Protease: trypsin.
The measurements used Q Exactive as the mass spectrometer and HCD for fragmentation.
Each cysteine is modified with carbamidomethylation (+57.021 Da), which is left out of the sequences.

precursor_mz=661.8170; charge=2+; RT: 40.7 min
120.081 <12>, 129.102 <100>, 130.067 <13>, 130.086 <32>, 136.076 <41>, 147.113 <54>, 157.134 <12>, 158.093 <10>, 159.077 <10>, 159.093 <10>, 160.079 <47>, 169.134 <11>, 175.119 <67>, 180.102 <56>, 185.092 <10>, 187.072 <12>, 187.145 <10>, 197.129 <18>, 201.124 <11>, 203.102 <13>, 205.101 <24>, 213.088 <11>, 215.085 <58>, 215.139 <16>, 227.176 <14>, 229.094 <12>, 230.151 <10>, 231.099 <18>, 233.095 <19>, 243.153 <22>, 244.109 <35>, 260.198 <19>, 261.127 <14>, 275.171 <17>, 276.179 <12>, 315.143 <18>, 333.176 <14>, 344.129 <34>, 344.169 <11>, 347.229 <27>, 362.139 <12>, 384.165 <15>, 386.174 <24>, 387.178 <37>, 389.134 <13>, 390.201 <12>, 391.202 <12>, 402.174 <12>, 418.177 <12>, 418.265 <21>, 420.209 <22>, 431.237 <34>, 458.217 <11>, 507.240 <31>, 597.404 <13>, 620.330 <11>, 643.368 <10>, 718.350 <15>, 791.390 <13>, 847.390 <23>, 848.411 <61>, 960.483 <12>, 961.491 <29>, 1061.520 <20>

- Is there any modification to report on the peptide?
  No, nothing to report.

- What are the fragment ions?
  147.113 [y1 +K] | 333.176 [y3 +GE] | 420.209 [y4 +S] | 507.240 [y5 +S] | 620.330 [y6 +L] | 791.390 [y8 +GN] | 848.411 [y9 +G] | 961.491 [y10 +L] | 233.095 [b2 +MT] | 362.139 [b3 +E] | 129.102 [y1-H2O] | 130.086 [y1-NH3] | 215.085 [b2-H2O] | 344.129 [b3-H2O] | 205.101 [a2] | 229.094 [int. GGN]

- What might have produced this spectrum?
  MTELGGNLSSGEK [99%]

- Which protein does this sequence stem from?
  ABC transporter, ATP-binding/permease protein (TDE_2558, Q73K07), residues 469 to 481.

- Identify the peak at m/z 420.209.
  Peak at m/z 420.209, assigned y4: the last 4 residues (SGEK), charge 1+.

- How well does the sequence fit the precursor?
  Calc. m/z 661.8165, error +0.8 ppm.

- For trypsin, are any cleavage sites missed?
  No missed cleavages.